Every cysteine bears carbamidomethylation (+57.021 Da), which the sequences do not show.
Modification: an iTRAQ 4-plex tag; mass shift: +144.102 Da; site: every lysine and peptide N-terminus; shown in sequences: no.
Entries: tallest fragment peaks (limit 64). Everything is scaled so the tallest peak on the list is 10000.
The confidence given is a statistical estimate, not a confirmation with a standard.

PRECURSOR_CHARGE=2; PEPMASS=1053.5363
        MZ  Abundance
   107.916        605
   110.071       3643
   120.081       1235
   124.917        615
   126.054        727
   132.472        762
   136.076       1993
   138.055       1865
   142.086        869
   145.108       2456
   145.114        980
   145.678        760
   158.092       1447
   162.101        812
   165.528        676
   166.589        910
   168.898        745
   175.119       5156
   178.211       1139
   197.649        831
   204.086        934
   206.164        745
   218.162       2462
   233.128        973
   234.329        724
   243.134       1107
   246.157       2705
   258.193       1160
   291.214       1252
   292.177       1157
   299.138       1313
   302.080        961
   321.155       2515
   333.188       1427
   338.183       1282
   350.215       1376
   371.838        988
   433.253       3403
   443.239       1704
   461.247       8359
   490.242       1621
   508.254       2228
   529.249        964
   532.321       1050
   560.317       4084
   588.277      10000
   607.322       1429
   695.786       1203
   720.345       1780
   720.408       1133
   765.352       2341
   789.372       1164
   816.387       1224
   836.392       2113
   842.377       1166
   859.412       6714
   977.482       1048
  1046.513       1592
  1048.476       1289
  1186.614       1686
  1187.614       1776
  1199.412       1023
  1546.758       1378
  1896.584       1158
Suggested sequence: TSQVCSLGSLLLDSYYR (very high)
Modifications: only the fixed ones
Calculated monoisotopic mass: 2105.0585 Da
Error: -0.2 ppm
Protein: Phosphatidylinositol-3,5-bisphosphate 3-phosphatase MTMR6 (Mtmr6, Q8VE11)
Protein positions: 343-359
Protein's organism: Mus musculus
Measured neutral mass: 2105.058 Da
Order taken from the database: S6-L7, S9-L11, L12-D13, S14-Y15
Annotated peaks:
588.277	y4+
461.247	b3+
175.119	y1+
560.317	b4+
433.253	a3+
246.157	b1+
321.155	y2-NH3+
218.162	a1+
145.108	whole tag
136.076	immonium Y
720.345	b5+
1187.614	y10+ isotope
443.239	b3-H2O+
1186.614	y10+
1046.513	b9-H2O+
158.092	y1-NH3+
333.188	b2+
1546.758	y13+
338.183	y2+
816.387	y6+
789.372	b6-H2O+
532.321	a4+
977.482	b8+

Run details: Organism: Mus musculus. Experimental condition: material: sperm; itraq mix: Cmtm4 knockout and wild type. enzyme=trypsin. Instrument | Q Exactive.